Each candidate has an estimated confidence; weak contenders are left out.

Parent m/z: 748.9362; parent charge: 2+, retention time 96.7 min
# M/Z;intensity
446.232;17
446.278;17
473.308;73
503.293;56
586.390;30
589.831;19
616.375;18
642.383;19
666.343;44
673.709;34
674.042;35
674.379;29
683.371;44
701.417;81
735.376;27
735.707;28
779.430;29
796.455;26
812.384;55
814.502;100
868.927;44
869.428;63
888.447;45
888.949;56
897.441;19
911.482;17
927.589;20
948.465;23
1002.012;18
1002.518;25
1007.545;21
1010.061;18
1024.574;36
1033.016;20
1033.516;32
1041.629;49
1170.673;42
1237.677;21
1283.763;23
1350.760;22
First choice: VNIENLLDLNVIK
How sure: 99%
PTMs: none
Chemical formula: C67H117N17O21
Theoretical neutral mass: 1495.8610 Da
Error: -2.1 ppm
Matched intensity: 50%
Cleavages seen: 10 of 12
Order not fixed by the main ion series: V1-N2, N10-V11
Ions assigned:
y4	473.308
y5	586.390
y6	701.417
y7	814.502
y8	927.589
y9	1041.629
y10	1170.673
y11	1283.763
y11(2+)	642.383
b6	683.371
b7	796.455
b8	911.482
b9	1024.574
b11	1237.677
b12	1350.760
b6-NH3	666.343
b7-NH3	779.430
b9-NH3	1007.545

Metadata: Digestion: trypsin. Setup: LTQ Orbitrap Velos, CID.